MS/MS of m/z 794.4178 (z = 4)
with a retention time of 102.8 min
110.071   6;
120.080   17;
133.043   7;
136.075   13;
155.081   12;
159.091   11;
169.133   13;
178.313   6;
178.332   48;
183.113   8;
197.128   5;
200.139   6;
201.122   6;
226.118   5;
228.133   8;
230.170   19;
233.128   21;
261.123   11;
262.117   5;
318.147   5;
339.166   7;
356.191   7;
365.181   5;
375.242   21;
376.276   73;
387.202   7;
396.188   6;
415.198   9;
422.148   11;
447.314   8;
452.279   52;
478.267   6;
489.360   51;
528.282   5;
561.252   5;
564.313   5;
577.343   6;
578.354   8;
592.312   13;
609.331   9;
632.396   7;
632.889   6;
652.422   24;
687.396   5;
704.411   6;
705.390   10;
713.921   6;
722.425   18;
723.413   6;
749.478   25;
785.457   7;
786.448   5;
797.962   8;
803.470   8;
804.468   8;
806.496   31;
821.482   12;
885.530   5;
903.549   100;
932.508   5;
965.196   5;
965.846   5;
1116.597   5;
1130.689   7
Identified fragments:
376.276	y1 +K(+229.16)
489.360	y2 +I
652.422	y3 +Y
749.478	y4 +P
375.242	y4++
806.496	y5 +G
903.549	y6 +P
452.279	y6++
1130.689	y9 +GGL
228.133	b2 +QV
356.191	b3 +Q
609.331	b6 +GPV
722.425	b7 +L
821.482	b8 +V
339.166	b3-NH3
396.188	b4-NH3
592.312	b6-NH3
704.411	b7-H2O
705.390	b7-NH3
803.470	b8-H2O
804.468	b8-NH3
932.508	b9-H2O
200.139	a2
155.081	int(GP)
169.133	int(PV-CO)
197.128	int(PV)
233.128	int(PY-CO)
261.123	int(PY)
262.117	int(FN)
318.147	int(GPY)
415.198	int(PGPY)
422.148	int(C(+57.02)FN)
528.282	int(PGPYI)
120.080	imm F
133.043	imm C(cam)
136.075	imm Y
230.170	intact tag
Possible identities:
1) QVQGPVLVEDTC(+57.02)LC(+57.02)FNALGGLPGPYIK(+229.16) (prob. 0.90)
Monoisotopic mass: 3173.6456 Da; Error: -1.1 ppm; Intensity explained: 76%; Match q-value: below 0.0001; Source protein: Inosine triphosphate pyrophosphatase (ITPA, Q9BY32); Position in protein: 63-89; Species: Homo sapiens; Order not fixed by the main ion series: Q1-V2, G4-V6, E9-L18, G19-L21

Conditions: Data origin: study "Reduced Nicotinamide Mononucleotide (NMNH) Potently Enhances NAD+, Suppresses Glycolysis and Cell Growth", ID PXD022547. Species of origin: Homo sapiens. Recorded for this sample: material: cultured cells. The protease used was trypsin. Fragmentation by HCD; spectra measured on Orbitrap Fusion Lumos.